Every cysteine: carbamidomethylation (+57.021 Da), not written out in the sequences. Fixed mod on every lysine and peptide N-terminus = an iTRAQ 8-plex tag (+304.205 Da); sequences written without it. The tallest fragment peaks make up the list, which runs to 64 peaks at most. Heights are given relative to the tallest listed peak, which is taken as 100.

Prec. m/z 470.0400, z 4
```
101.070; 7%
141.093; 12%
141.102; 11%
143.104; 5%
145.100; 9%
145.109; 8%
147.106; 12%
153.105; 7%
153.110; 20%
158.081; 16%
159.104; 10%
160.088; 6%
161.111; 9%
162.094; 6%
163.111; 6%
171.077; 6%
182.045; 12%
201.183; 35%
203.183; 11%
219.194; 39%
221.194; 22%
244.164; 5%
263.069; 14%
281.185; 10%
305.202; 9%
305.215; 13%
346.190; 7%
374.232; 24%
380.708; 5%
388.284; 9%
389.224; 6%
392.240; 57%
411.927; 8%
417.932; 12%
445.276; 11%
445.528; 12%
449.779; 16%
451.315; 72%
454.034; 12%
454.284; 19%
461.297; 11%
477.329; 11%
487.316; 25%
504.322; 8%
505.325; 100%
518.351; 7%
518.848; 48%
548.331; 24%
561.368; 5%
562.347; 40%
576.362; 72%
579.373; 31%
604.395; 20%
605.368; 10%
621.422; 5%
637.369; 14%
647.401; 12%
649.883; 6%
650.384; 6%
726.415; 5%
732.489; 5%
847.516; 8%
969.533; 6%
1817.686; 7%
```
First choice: SLTKLM(ox)QK, probability 99%
Modifications: oxidation on M6
Calculated monoisotopic mass: 1876.1584 Da
Intensity explained: 35%
Bond coverage: 5 of 7
Annotation: 101.07 is imm. Q, 305.22 is intact tag, 392.24 is b1, 451.32 is y1, 477.33 is a2, 487.32 is b2-H2O, 505.33 is b2, 561.37 is y2-H2O, 562.35 is y2-NH3, 579.37 is y2, 649.88 is b6++, 650.38 is b6++ isotope, 726.42 is y3

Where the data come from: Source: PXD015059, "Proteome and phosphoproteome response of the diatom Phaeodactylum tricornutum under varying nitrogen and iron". The sample analysed here came from Phaeodactylum tricornutum. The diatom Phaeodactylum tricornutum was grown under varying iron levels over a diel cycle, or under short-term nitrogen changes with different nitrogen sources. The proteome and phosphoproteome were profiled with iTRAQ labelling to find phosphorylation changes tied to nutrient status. Experimental condition: material: cells; fraction: fraction 3. Instrument | LTQ Orbitrap Velos.